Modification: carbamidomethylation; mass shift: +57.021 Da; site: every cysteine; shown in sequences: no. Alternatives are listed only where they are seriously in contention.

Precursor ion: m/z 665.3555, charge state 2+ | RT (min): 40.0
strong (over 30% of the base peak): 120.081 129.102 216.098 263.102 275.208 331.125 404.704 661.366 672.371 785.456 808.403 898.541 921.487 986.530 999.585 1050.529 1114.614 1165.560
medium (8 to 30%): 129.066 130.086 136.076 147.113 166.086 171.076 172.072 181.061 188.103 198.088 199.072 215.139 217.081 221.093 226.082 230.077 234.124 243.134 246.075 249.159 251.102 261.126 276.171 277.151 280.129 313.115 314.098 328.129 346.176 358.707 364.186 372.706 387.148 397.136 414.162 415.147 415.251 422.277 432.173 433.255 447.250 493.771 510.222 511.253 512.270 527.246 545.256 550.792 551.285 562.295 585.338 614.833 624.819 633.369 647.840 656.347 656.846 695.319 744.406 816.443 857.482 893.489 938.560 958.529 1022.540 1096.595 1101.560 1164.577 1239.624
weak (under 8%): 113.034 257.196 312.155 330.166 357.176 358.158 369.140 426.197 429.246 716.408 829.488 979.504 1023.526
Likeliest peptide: TNDTLLSYFKK
Estimated confidence: 99%
Could also be: none
Formula: C61H96N14O19
Monoisotopic mass: 1328.6976 Da
Mass error: -0.9 ppm
Intensity explained: 53%
Backbone bonds with an ion: 10 of 10
Neutral mass: 1328.696 Da
Peak assignments: {"785.456": "y6", "120.081": "immonium F", "672.371": "y5", "216.098": "b2", "1114.614": "y9", "898.541": "y7", "129.102": "y1-18", "999.585": "y8", "331.125": "b3", "275.208": "y2", "276.171": "internal FK", "147.113": "y1", "422.277": "y3", "432.173": "b4", "136.076": "immonium Y", "414.162": "b4-18", "585.338": "y4", "415.147": "b4-17", "130.086": "y1-17", "656.846": "precursor-17^2+", "314.098": "b3-17", "527.246": "b5-18", "313.115": "b3-18", "656.347": "precursor-18^2+", "545.256": "b5", "230.077": "internal ND", "199.072": "b2-17", "188.103": "a2", "614.833": "y10^2+", "215.139": "internal TL", "198.088": "b2-18", "511.253": "internal LSYF", "346.176": "internal LSY-18", "364.186": "internal LSY", "1096.595": "y9-18", "251.102": "internal SY", "217.081": "internal DT", "312.155": "internal DTL-18", "257.196": "y2-18", "330.166": "internal DTL"}

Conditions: Recorded for this sample: run type: standard. Peptide fragmentation: HCD. The sample consists of synthetic peptides.